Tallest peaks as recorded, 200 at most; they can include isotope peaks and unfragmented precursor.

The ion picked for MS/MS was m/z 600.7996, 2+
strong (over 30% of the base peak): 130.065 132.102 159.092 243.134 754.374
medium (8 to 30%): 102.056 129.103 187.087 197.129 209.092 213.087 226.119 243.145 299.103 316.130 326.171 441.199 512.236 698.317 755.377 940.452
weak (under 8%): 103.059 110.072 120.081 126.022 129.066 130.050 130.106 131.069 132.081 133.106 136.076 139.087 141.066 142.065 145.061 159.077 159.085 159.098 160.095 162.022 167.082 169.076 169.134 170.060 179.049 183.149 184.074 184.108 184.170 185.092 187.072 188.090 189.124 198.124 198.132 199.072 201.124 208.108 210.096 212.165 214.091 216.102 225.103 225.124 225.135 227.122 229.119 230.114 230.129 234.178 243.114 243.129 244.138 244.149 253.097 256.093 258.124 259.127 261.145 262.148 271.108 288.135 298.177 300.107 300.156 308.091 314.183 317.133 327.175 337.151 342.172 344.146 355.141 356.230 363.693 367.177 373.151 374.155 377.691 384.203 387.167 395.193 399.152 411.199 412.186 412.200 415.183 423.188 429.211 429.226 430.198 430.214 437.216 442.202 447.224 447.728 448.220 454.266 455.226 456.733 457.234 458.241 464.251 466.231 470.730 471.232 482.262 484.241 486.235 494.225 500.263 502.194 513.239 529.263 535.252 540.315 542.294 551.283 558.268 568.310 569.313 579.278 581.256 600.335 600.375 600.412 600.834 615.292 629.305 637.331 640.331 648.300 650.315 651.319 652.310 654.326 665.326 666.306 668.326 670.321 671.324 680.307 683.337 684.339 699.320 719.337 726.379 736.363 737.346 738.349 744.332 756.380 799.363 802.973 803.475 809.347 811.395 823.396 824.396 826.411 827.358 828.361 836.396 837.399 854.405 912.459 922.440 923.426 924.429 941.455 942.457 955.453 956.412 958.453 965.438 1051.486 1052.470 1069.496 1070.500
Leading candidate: NKPDIDAWEL, confident, 99%
Formula: C54H81N13O18
Mass error: +2.0 ppm
Share of listed intensity explained: 64%
Cleavages seen: 7 of 9
Residues whose order the peaks leave open: N1-K2, P3-D4
Peak identities: 102.056 (imm(E)), 103.059 (imm(E) isotope), 132.102 (y1), 133.106 (y1 isotope), 159.077 (int DA-CO), 159.092 (imm(W)), 160.095 (imm(W) isotope), 185.092 (int PD-CO), 187.072 (int DA), 201.124 (int DI-CO), 213.087 (int PD), 214.091 (int PD isotope), 225.135 (b2-H2O), 226.119 (b2-NH3), 227.122 (b2-NH3 isotope), 229.119 (int DI), 230.129 (int AW-CO), 243.134 (y2-H2O), 243.145 (b2), 244.138 (y2-H2O isotope), 244.149 (b2 isotope), 258.124 (int AW), 259.127 (int AW isotope), 261.145 (y2), 262.148 (y2 isotope), 288.135 (int WE-CO), 300.156 (int IDA), 316.130 (int WE), 317.133 (int WE isotope), 326.171 (int PDI), 327.175 (int PDI isotope), 342.172 (b6 2+), 344.146 (int DID), 373.151 (int DAW), 374.155 (int DAW isotope), 377.691 (b7 2+), 387.167 (int AWE), 415.183 (int DIDA), 429.211 (y3-H2O), 430.214 (y3-H2O isotope), 437.216 (b4-H2O), 441.199 (int PDID), 442.202 (int PDID isotope), 447.224 (y3), 454.266 (int KPDI), 455.226 (b4), 470.730 (b8 2+), 471.232 (b8 2+ isotope), 486.235 (int IDAW), 502.194 (int DAWE), 512.236 (int PDIDA), 513.239 (int PDIDA isotope), 535.252 (b9 2+), 540.315 (a5), 551.283 (b5-NH3), 568.310 (b5), 569.313 (b5 isotope), 665.326 (b6-H2O), 666.306 (b6-NH3), 683.337 (b6), 684.339 (b6 isotope), 698.317 (int PDIDAW), 699.320 (int PDIDAW isotope), 726.379 (a7), 736.363 (b7-H2O), 737.346 (b7-NH3), 738.349 (b7-NH3 isotope), 754.374 (b7), 755.377 (b7 isotope), 756.380 (b7 2nd isotope), 912.459 (a8), 922.440 (b8-H2O), 923.426 (b8-NH3), 924.429 (b8-NH3 isotope), 940.452 (b8), 941.455 (b8 isotope), 942.457 (b8 2nd isotope), 958.453 (y8), 1051.486 (b9-H2O), 1052.470 (b9-NH3), 1069.496 (b9), 1070.500 (b9 isotope)

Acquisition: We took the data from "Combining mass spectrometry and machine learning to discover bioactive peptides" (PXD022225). Sample source (organism): Mus musculus. Protease digestion: not performed. Fragment ions were generated by HCD.